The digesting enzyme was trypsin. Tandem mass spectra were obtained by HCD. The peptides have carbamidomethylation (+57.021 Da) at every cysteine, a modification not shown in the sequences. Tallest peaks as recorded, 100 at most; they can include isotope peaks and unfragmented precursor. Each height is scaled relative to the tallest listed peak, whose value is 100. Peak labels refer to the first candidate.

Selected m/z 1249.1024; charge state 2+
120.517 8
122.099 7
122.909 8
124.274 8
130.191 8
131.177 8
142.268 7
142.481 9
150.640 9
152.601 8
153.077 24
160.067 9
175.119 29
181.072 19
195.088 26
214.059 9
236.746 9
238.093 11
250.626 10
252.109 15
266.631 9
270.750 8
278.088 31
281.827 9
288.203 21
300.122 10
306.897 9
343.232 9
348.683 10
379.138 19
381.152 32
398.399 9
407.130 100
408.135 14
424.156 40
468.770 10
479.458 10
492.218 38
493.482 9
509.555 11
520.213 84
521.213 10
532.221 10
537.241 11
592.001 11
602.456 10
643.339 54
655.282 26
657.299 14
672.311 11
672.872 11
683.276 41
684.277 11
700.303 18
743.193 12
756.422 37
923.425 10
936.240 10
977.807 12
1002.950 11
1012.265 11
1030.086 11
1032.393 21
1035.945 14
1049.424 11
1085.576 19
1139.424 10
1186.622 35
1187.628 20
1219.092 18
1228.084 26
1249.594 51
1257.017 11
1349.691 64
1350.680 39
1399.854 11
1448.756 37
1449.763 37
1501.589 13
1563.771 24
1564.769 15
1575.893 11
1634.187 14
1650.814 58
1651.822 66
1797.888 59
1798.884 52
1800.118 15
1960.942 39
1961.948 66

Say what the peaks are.
175.119 y1 +R | 288.203 y2 +I | 643.339 y5 +PEE | 756.422 y6 +L | 1085.576 y9 +SLE | 1186.622 y10 +T | 1349.691 y11 +Y | 1448.756 y12 +V | 1563.771 y13 +D | 1650.814 y14 +S | 1797.888 y15 +F | 1960.942 y16 +Y | 181.072 b1 +[Carbamyl]-H | 238.093 b2 +G | 424.156 b4 +GE | 537.241 b5 +L | 700.303 b6 +Y | 1049.424 b9 +FSD | 153.077 a1 | 672.311 a6 | 1187.628 y10 13C | 1449.763 y12 13C | 1564.769 y13 13C | 1651.822 y14 13C | 1798.884 y15 13C | 1961.948 y16 13C

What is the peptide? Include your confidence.
[Carbamyl]-HGGELYFSDVYTSLELPEEIR, 0.99

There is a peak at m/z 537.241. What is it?
The identity of the m/z 537.241 peak is b5: the first 5 residues (HGGEL), charge 1+.